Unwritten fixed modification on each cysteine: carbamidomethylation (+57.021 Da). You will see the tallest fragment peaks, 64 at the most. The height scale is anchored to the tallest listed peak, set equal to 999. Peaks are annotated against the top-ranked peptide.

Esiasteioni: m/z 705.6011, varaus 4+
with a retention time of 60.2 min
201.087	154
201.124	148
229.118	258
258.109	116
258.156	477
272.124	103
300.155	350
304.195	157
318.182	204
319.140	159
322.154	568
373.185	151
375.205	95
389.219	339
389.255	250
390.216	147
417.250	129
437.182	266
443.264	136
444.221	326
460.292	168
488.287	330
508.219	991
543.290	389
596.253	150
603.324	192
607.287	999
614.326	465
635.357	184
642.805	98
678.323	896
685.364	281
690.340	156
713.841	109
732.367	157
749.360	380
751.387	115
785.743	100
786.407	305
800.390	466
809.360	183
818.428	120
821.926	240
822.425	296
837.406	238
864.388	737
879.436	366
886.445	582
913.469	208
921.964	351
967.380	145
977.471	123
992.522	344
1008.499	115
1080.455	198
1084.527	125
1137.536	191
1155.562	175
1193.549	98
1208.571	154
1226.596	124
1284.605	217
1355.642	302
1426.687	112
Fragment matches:
y2+ +M(ox)R 322.154
y3+ +D 437.182
y4+ +A 508.219
y5+ +V 607.287
y6+ +A 678.323
y7+ +A 749.360
y8+ +D 864.388
y9+ +L 977.471
b4+ 417.250
b5+ +A 488.287
b6+ +F 635.357
b16++ 786.407
b17++ +A 821.926
b18++ +E 886.445
b19++ +A 921.964
y2-CH4SO+ 258.156
y3-CH4SO+ 373.185
y4-CH4SO+ 444.221
y5-CH4SO+ 543.290
y6-CH4SO+ 614.326
y7-CH4SO+ 685.364
y8-CH4SO+ 800.390
y9-CH4SO+ 913.469
a4+ 389.255
a5+ 460.292
int(AE) 201.087
int(LD-CO) 201.124
int(LD) 229.118
int(DAA) 258.109
int(AAE) 272.124
int(ALD) 300.155
int(GFL) 318.182
int(GFLA) 389.219
b17++ 13C 822.425
Candidate: VGFLAFGSM(ox)VHPALGAAEALDAAVADM(ox)R (prob. 0.99)
Mods: oxidation on M9 and oxidation on M27
Formula: C124H195N33O38S2
Theoretical neutral mass: 2818.3782 Da
Mass error: -1.0 ppm
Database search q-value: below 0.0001
Protein: 1-deoxy-D-xylulose-5-phosphate synthase (dxs, Q0K860)
Species: Cupriavidus necator

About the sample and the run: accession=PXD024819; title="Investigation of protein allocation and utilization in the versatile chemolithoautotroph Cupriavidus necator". Origin (species): Cupriavidus necator H16. Sample details: strain: H16 (DSM 428); genome: GCA_000009285.2; material: whole cells; setting: chemostat steady state; medium: minimal medium, ammonium limitation (fructose carbon source); dilution rate: 0.25 per hour. Proteolysis: trypsin. Tandem mass spectra were obtained on Q Exactive HF by means of HCD fragmentation.